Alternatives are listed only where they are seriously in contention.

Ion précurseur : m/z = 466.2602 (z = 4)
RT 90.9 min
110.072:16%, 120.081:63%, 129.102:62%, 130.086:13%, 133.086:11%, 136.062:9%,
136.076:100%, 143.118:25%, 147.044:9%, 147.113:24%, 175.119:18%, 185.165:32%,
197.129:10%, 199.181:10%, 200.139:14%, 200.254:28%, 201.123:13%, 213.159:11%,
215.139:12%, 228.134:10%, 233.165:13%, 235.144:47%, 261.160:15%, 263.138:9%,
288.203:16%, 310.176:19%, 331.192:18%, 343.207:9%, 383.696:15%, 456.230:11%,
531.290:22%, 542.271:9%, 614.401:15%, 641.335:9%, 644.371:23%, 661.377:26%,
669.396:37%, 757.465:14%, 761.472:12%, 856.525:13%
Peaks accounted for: 147.11 -> y(1) | 661.38 -> y(5) | 331.19 -> y(5)++ | 213.16 -> b(2) | 129.10 -> y(1)-H2O | 130.09 -> y(1)-NH3 | 641.34 -> b(11)-NH3++ | 185.17 -> a(2) | 120.08 -> imm(F)
Call: LVIKDLFEQDPNRFK (about even, 60%); alternatively anything else (about even, 40%)

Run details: Biological source: Tenebrio molitor. Conditions of this sample: material: ovary; time: 1 days post-eclosion. Enzyme: trypsin. The fragmentation method was HCD, and the measurements were made on Q Exactive HF.